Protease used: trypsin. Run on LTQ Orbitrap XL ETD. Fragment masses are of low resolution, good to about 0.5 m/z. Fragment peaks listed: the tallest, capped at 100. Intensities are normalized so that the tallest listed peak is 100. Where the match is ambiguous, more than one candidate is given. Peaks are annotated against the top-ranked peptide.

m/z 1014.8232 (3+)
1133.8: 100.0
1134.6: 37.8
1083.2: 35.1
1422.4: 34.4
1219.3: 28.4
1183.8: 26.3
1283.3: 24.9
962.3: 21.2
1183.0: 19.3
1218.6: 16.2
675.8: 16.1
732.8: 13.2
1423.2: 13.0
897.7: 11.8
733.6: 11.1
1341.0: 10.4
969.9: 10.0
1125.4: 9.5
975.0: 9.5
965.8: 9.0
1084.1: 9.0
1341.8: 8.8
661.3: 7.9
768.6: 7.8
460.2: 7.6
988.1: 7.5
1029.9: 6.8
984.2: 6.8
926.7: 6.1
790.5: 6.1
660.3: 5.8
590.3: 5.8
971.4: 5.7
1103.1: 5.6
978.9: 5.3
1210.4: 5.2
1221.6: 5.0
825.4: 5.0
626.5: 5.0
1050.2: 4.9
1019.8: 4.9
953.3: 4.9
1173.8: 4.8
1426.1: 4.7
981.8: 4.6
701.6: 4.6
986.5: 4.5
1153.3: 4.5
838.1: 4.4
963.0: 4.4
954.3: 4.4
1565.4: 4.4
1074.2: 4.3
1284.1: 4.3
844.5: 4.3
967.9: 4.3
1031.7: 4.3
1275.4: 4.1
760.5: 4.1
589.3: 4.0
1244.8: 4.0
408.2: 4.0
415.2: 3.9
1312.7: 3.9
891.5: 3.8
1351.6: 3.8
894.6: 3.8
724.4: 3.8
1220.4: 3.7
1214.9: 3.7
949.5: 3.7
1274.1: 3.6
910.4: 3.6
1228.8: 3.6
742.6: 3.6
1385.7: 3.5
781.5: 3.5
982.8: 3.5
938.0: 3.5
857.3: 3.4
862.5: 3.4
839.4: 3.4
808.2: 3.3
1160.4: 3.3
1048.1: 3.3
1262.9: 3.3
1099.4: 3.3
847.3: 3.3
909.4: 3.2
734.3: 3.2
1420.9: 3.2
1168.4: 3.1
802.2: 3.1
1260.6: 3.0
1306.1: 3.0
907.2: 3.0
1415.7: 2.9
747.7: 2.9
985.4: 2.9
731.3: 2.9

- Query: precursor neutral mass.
  Evaluating 3 × (m/z − 1.00728) gives 3041.448 Da.

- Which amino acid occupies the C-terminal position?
  It is arginine (R).

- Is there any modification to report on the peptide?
  No modifications to list.

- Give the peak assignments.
  986.5 y8, 897.7 y15++, 962.3 y16++ +E, 1083.2 y18++ +EL, 1133.8 y19++ +T, 1183.0 y20++ +V, 1218.6 y21++ +A, 1283.3 y22++ +E, 1341.0 y23++ +D, 1422.4 y24++ +Y, 460.2 b4-H2O, 589.3 b5-H2O, 660.3 b6-H2O, 675.8 b12++ or y11++, 732.8 y12++ or b13++

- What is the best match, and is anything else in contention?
  QAYDEAVTELETLDDEAYRESNLIVR
Chance of being right: 99%
Other possibilities: n/a

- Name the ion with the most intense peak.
  m/z 1133.8 represents y19++, namely the last 19 residues (TELETLDDEAYRESNLIVR), charge 2+.

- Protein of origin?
  14-3-3 protein (TCDM_07580, V5B9L7), residues 221 to 246.

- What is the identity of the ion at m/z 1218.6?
  m/z 1218.6 is assigned as y21++, that is, the last 21 residues (AVTELETLDDEAYRESNLIVR), charge 2+.